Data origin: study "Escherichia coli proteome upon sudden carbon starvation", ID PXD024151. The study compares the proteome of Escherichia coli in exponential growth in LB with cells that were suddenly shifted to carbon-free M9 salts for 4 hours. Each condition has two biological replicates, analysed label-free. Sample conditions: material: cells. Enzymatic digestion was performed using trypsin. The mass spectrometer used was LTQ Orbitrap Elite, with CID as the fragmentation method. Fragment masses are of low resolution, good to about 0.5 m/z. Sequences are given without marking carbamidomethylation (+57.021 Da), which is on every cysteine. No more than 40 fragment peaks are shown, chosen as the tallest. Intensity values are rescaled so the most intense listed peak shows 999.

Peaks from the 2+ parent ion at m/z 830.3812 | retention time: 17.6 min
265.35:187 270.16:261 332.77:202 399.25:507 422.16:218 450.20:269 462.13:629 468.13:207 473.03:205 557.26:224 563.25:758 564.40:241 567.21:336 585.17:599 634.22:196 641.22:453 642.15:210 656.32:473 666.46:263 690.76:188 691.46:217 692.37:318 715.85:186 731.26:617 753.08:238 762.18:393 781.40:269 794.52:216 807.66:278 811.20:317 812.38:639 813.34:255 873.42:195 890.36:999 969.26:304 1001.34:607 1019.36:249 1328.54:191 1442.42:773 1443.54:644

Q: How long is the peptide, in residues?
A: Length: 15 residues.

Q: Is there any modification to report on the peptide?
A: Reportable modification: yes; cyclisation to pyroglutamate on the N-terminus.

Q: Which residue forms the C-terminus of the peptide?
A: Lysine [K].

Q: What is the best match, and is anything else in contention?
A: [Gln->pyro-Glu]-QADTNQEQAKTEDAK - high, 99%

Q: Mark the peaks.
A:
270.16 → a3
399.25 → b4
462.13 → y4
563.25 → y5
564.40 → y5 M+1
641.22 → b6
642.15 → b6 M+1
691.46 → y6
753.08 → b7-17
762.18 → y7
873.42 → y8-17
890.36 → y8
969.26 → b9
1019.36 → y9
1442.42 → b13
1443.54 → b13 M+1

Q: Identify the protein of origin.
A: Sec-independent protein translocase protein TatA (tatA, P69430), residues 68 to 82.